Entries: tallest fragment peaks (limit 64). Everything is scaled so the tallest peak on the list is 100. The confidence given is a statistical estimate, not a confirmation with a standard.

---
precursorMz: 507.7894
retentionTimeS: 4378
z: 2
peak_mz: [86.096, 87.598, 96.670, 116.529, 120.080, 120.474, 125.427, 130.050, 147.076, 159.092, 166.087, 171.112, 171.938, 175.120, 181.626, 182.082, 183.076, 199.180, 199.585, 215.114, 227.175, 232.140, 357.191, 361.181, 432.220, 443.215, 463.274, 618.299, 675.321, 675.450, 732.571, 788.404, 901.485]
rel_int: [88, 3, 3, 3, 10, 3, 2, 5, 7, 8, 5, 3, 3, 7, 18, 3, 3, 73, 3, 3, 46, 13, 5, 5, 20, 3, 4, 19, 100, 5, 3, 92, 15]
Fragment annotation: 175.120 -> y(1) +R, 232.140 -> y(2) +G, 361.181 -> y(3) +E, 432.220 -> y(4) +A, 618.299 -> y(5) +W, 675.321 -> y(6) +G, 788.404 -> y(7) +I, 901.485 -> y(8) +L, 227.175 -> b(2) +IL, 215.114 -> y(2)-NH3, 199.180 -> a(2), 171.112 -> int. IG, 357.191 -> int. IGW, 86.096 -> Imm-L/I, 159.092 -> Imm-W
Candidates:
1. ILIGWAEGR - very strong
Chemical formula: C47H75N13O12
Monoisotopic mass: 1013.5658 Da
Matched intensity: 85%
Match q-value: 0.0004
Precursor neutral mass: 1013.564 Da
Specificity: one end was not made by the enzyme
Order not fixed by the main ion series: none

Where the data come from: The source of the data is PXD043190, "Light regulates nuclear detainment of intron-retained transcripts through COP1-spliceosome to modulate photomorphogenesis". Species of origin: Arabidopsis thaliana. Conditions of this sample: genotype: DCS2 overexpression (YFP tag); treatment: immunoprecipitation bait DCS2 (YFP tag). Protease used: trypsin. Recorded with HCD fragmentation (instrument: Orbitrap Fusion).